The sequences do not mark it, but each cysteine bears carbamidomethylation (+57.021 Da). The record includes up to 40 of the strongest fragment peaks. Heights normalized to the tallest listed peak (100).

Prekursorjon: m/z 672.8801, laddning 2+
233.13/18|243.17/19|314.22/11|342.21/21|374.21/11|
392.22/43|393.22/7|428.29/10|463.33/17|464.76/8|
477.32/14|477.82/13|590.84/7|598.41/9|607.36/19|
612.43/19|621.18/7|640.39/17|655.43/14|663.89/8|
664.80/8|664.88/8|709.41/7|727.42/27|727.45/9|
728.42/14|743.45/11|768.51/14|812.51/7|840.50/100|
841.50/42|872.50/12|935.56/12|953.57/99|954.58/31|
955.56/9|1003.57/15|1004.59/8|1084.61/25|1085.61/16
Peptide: GGAGVGKTVLIMEL - confident
PTMs: none | Monoisotopic mass: 1343.7483 Da | Intensity explained: 67% | Bond coverage: 5 of 13 | Protein: ATP synthase F(1) complex subunit beta, mitochondrial (ATP5F1B, P06576) | Residues: 206-219 | Residues whose order the peaks leave open: G1-V5, G6-V9, E13-L14
Explained peaks: 243.17 = b4 or y2-H2O | 314.22 = a5 | 342.21 = b5 | 374.21 = y3-H2O | 392.22 = y3 | 393.22 = y3 isotope | 464.76 = y8-H2O²⁺ | 477.32 = b11²⁺ | 663.89 = precursor-H2O²⁺ | 709.41 = b9-H2O | 727.42 = b9 | 812.51 = a10 | 840.50 = b10 | 841.50 = b10 isotope | 935.56 = b11-H2O | 953.57 = b11 | 954.58 = b11 isotope | 1003.57 = y9 | 1004.59 = y9 isotope | 1084.61 = b12

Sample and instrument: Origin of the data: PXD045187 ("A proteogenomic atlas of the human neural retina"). The sample was obtained from Homo sapiens. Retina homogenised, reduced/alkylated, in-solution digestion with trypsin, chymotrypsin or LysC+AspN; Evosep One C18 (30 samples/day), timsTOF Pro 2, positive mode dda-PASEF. The sample: material: neural retina; clinical group: healthy (no visual impairment). Proteolysis was carried out with chymotrypsin. For these measurements the instrument was timsTOF Pro 2. Fragment m/z values are accurate only to about 0.5.